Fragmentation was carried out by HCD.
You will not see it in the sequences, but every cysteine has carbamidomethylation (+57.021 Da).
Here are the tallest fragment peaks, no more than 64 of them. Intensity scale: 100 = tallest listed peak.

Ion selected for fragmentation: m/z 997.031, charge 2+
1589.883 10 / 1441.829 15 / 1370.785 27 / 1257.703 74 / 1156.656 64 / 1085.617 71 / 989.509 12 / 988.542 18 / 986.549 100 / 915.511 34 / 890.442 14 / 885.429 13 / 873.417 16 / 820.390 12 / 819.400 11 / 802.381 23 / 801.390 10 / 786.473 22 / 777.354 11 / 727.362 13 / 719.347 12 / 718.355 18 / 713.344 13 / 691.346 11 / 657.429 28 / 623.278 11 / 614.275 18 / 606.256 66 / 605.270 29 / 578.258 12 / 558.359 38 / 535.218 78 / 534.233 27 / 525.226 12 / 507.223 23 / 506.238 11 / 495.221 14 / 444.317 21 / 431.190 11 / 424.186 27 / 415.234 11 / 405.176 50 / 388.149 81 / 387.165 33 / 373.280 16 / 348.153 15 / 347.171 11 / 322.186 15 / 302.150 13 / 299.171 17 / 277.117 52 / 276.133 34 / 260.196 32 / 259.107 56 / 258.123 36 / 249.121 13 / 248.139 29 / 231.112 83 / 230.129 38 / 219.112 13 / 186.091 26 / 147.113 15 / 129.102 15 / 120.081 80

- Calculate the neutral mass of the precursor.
  1992.047 Da, from (m/z − 1.00728) × 2.

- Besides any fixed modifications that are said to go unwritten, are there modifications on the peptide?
  None.

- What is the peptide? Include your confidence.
  - QFEFALTAVAEEVNAILK (prob. 0.99)

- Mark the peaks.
  120.081 = imm(F), 129.102 = y1-H2O, 147.113 = y1, 219.112 = FA internal, 248.139 = a2, 249.121 = FE-CO internal, 258.123 = b2-H2O, 259.107 = b2-NH3, 260.196 = y2, 276.133 = b2, 277.117 = FE internal, 299.171 = NAI internal, 348.153 = EFA internal, 373.280 = y3, 387.165 = b3-H2O, 388.149 = b3-NH3, 405.176 = b3, 424.186 = FEF internal, 444.317 = y4, 495.221 = FEFA internal, 534.233 = b4-H2O, 535.218 = b4-NH3, 558.359 = y5, 605.270 = b5-H2O, 606.256 = b5-NH3, 623.278 = b5, 657.429 = y6, 718.355 = b6-H2O, 786.473 = y7, 819.400 = b7-H2O, 820.390 = b7-NH3, 890.442 = b8-H2O, 915.511 = y8, 986.549 = y9, 989.509 = b9-H2O, 1085.617 = y10, 1156.656 = y11, 1257.703 = y12, 1370.785 = y13, 1441.829 = y14